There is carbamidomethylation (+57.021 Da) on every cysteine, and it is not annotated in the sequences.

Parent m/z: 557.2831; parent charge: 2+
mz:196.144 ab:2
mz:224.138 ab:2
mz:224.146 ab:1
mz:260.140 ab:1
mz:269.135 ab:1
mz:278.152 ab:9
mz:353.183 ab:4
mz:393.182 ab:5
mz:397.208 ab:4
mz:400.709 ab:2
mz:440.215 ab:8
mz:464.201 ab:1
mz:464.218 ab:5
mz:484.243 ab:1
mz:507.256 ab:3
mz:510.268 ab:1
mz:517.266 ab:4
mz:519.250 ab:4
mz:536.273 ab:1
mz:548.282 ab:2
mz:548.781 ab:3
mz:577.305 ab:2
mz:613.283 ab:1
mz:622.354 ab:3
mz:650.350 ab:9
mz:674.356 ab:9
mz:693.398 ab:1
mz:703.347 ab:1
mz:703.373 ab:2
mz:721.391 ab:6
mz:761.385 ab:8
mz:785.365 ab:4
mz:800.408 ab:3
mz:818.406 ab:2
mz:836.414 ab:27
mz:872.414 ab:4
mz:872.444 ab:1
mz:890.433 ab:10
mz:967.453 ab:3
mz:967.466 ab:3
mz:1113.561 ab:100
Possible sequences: none found

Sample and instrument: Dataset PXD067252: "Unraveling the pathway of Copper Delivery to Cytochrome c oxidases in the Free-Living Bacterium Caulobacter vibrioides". Species: Caulobacter vibrioides NA1000. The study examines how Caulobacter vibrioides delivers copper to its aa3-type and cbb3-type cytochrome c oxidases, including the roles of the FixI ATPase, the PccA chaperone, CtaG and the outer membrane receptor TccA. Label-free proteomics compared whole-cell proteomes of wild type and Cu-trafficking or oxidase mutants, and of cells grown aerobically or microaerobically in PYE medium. Recorded for this sample: strain: NA1000; material: whole cells. enzyme=trypsin. Instrument: timsTOF Pro.